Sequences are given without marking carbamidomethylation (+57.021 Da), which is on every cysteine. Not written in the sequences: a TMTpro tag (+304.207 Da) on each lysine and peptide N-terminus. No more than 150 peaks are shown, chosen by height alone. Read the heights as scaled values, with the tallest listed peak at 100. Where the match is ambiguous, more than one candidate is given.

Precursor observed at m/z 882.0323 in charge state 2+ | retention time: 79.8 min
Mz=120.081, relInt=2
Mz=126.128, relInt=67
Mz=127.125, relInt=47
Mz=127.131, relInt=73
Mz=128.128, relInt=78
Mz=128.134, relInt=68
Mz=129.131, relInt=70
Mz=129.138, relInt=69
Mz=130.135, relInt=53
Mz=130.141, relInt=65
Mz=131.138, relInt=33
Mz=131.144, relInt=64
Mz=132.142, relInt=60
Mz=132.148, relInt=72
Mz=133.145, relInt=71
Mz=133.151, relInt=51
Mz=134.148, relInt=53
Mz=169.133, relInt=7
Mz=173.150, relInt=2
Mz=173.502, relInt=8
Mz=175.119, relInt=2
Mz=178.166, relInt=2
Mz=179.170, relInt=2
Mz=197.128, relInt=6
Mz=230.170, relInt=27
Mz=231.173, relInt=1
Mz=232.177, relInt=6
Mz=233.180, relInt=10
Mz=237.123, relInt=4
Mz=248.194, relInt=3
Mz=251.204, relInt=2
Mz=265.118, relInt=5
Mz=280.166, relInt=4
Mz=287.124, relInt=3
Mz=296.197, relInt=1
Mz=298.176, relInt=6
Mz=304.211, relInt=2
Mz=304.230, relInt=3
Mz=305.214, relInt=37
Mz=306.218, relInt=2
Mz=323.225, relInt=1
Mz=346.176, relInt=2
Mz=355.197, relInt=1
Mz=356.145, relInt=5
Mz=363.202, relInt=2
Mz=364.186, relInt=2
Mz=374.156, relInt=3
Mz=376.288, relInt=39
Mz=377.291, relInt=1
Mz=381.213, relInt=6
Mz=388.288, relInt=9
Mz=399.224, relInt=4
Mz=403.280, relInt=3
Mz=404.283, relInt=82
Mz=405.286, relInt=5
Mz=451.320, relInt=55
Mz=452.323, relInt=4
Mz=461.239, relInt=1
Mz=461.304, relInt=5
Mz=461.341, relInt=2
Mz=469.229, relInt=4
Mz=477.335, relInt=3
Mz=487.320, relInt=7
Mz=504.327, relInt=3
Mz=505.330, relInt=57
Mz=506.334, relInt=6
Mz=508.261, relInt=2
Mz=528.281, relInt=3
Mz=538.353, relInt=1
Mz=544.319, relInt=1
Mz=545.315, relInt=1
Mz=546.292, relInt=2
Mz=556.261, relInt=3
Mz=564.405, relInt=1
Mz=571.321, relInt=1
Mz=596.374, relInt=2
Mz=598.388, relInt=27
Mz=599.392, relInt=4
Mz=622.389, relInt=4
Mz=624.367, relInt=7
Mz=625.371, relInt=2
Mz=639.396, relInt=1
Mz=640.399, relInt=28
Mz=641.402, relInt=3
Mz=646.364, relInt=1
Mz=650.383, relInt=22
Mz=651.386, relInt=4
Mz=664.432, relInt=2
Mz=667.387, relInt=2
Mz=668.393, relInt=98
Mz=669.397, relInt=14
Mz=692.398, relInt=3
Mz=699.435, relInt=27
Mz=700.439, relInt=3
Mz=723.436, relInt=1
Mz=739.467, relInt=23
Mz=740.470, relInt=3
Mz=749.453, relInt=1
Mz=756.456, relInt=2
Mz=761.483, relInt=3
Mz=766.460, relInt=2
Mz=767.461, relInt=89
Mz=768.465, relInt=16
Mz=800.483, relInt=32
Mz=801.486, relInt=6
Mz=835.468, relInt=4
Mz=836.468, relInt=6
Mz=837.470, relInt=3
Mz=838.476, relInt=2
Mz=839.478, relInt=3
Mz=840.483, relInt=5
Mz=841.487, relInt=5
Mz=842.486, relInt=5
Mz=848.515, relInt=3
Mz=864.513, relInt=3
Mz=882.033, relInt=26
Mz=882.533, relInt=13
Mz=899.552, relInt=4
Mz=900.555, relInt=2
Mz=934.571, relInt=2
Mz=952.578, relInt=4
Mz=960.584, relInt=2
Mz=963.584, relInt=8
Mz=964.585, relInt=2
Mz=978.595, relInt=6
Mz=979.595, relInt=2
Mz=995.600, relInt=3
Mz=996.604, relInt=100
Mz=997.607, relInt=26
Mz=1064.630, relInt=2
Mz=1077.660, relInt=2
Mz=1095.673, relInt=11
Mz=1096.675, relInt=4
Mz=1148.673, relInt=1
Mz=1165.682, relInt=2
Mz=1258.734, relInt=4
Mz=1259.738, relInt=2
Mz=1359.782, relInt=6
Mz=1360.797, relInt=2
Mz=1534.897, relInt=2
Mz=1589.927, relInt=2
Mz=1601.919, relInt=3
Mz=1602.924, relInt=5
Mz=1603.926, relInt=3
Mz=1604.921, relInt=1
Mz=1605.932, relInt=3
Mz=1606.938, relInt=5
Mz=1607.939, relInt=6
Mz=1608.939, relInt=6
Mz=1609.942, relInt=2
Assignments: 451.32 -> y1 +K | 598.39 -> y2 +F | 699.44 -> y3 +T | 800.48 -> y4 +T | 899.55 -> y5 +V | 996.60 -> y6 +P | 1095.67 -> y7 +V | 1258.73 -> y8 +Y | 1359.78 -> y9 +T | 404.28 -> b1 +V | 505.33 -> b2 +T | 668.39 -> b3 +Y | 767.46 -> b4 +V | 864.51 -> b5 +P | 963.58 -> b6 +V | 1064.63 -> b7 +T | 1165.68 -> b8 +T | 978.60 -> y6-H2O | 1077.66 -> y7-H2O | 487.32 -> b2-H2O | 650.38 -> b3-H2O | 749.45 -> b4-H2O | 376.29 -> a1 | 477.34 -> a2 | 640.40 -> a3 | 739.47 -> a4 | 882.03 -> precursor^2+ | 169.13 -> int(VP-CO) | 197.13 -> int(VP) | 237.12 -> int(TY-CO) | 265.12 -> int(TY) | 280.17 -> int(PVT-H2O) | 296.20 -> int(VPV) | 298.18 -> int(PVT) | 346.18 -> int(TYV-H2O) | 364.19 -> int(TYV) | 399.22 -> int(PVTT) | 461.24 -> int(TYVP) | 546.29 -> int(PVTTF) | 120.08 -> F immonium | 305.21 -> cleaved tag | 126.13 -> tag reporter | 127.13 -> tag reporter | 127.13 -> tag reporter | 128.13 -> tag reporter | 128.13 -> tag reporter | 129.13 -> tag reporter | 129.14 -> tag reporter | 130.14 -> tag reporter | 130.14 -> tag reporter | 131.14 -> tag reporter | 131.14 -> tag reporter | 132.14 -> tag reporter | 132.15 -> tag reporter | 133.15 -> tag reporter | 133.15 -> tag reporter | 134.15 -> tag reporter | 306.22 -> cleaved tag iso1 | 377.29 -> a1 iso1 | 405.29 -> b1 iso1 | 452.32 -> y1 iso1 | 506.33 -> b2 iso1 | 599.39 -> y2 iso1 | 641.40 -> a3 iso1 | 651.39 -> b3-H2O iso1 | 669.40 -> b3 iso1 | 700.44 -> y3 iso1 | 740.47 -> a4 iso1 | 768.47 -> b4 iso1 | 801.49 -> y4 iso1 | 882.53 -> precursor^2+ iso1 | 900.56 -> y5 iso1 | 964.59 -> b6 iso1 | 979.60 -> y6-H2O iso1 | 997.61 -> y6 iso1 | 1096.68 -> y7 iso1 | 1259.74 -> y8 iso1 | 1360.80 -> y9 iso1
Candidate sequences:
  VTYVPVTTFK: 99%
PTMs: only the fixed ones | Molecular formula: C72[13C]14H137N13[15N]4O21 | Share of listed intensity explained: 89% | Cleavages seen: 9 of 9 | Observed mass: 1762.050 Da | Stretches of unproven order: none

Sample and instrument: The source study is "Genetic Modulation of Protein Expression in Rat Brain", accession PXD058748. The specimen is from Rattus norvegicus. The sample: material: whole brain. Proteins were digested with trypsin. Data were collected with HCD fragmentation on Orbitrap Fusion.